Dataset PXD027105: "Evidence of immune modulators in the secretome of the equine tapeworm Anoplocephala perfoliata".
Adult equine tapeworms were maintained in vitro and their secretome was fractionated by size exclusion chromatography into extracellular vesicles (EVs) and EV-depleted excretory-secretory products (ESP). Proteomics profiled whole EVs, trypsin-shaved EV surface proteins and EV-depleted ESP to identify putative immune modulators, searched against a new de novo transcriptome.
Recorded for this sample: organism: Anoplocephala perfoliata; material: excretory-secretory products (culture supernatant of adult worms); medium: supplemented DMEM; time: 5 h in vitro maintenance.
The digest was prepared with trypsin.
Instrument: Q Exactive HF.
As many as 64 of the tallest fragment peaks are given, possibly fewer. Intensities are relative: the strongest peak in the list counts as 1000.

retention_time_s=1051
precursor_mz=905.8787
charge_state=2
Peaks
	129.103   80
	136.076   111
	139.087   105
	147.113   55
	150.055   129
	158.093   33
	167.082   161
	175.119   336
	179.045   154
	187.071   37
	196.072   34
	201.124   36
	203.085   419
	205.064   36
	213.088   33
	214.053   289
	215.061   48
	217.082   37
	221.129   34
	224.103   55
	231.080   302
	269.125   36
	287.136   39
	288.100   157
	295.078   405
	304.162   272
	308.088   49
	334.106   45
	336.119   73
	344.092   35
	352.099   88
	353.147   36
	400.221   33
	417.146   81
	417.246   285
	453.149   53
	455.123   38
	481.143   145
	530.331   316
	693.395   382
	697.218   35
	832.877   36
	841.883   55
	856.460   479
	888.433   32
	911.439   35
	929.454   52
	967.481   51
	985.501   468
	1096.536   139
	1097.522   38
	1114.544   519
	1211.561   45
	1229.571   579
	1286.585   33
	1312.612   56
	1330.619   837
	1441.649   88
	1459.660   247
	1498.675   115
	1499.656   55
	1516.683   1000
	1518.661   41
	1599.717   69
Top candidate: M(ox)M(ox)GETDEEYYLIER (almost certain)
Formula: C76H115N17O30S2
Error: -0.5 ppm
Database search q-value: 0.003
Order not fixed by the main ion series: none
Interpreted peaks: 136.076 is Imm-Y; 158.093 is y1-NH3; 175.119 is y1; 187.071 is GE internal; 205.064 is M(ox)G internal; 217.082 is TD internal; 231.080 is b2-CH4SO; 287.136 is y2-NH3; 288.100 is b3-CH4SO; 295.078 is b2; 304.162 is y2; 334.106 is M(ox)GE internal; 352.099 is b3; 400.221 is y3-NH3; 417.146 is b4-CH4SO; 417.246 is y3; 453.149 is a4; 481.143 is b4; 530.331 is y4; 693.395 is y5; 697.218 is b6; 856.460 is y6; 985.501 is y7; 1096.536 is y8-H2O; 1097.522 is y8-NH3; 1114.544 is y8; 1211.561 is y9-H2O; 1229.571 is y9; 1312.612 is y10-H2O; 1330.619 is y10; 1441.649 is y11-H2O; 1459.660 is y11; 1498.675 is y12-H2O; 1499.656 is y12-NH3; 1516.683 is y12; 1599.717 is y13-CH4SO